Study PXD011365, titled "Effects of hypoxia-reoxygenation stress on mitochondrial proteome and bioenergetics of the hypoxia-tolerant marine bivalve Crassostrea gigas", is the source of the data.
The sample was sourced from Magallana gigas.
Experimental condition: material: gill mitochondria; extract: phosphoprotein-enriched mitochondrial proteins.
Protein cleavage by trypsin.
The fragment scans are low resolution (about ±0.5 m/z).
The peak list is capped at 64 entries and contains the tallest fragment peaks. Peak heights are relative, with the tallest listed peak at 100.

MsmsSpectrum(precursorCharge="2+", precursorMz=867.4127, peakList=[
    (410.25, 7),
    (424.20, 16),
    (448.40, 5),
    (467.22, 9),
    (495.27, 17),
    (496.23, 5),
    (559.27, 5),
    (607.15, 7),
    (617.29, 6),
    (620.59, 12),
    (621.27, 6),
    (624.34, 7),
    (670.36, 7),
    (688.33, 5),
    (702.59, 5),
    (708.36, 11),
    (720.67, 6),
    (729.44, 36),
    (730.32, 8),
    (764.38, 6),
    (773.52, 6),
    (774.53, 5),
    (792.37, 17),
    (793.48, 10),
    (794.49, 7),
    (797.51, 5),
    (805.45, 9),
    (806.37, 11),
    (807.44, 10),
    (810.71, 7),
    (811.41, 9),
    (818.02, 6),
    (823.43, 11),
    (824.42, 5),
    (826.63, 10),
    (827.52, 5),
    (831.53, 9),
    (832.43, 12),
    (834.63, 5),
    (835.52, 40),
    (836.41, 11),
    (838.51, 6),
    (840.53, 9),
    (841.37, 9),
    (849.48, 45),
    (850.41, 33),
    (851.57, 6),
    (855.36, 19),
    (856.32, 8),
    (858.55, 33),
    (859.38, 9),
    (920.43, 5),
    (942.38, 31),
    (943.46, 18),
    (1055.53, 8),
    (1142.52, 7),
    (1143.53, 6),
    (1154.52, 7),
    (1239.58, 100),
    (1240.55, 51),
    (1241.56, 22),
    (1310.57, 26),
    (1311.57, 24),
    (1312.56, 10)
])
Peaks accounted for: y5+ 607.15, y6+ +T 708.36, y7+ +F 855.36, y8+ +S 942.38, y9+ +L 1055.53, y10+ +S 1142.52, y11+ +P 1239.58, y11++ 620.59, y12+ +A 1310.57, y13++ +M[+15.9949] 729.44, b3+ +LYM[+15.9949] 424.20, b4+ +A 495.27, b7+ +PSL 792.37, b11+ 1241.56, a4+ 467.22, a7+ 764.38, prec-H2O++ 858.55, b4+ iso1 496.23, b7+ iso1 793.48, y7+ iso1 856.32, y8+ iso1 943.46, y10+ iso1 1143.53, y11+ iso1 1240.55
Possible peptides:
- LYM[+15.9949]APSLSFTNSQMK 99%
PTMs: oxidation on M3
Elemental formula: C76H120N18O24S2
Calculated mass: 1732.8164 Da
Mass error: -3.2 ppm
Bonds covered: 10 of 14
Neutral mass: 1732.811 Da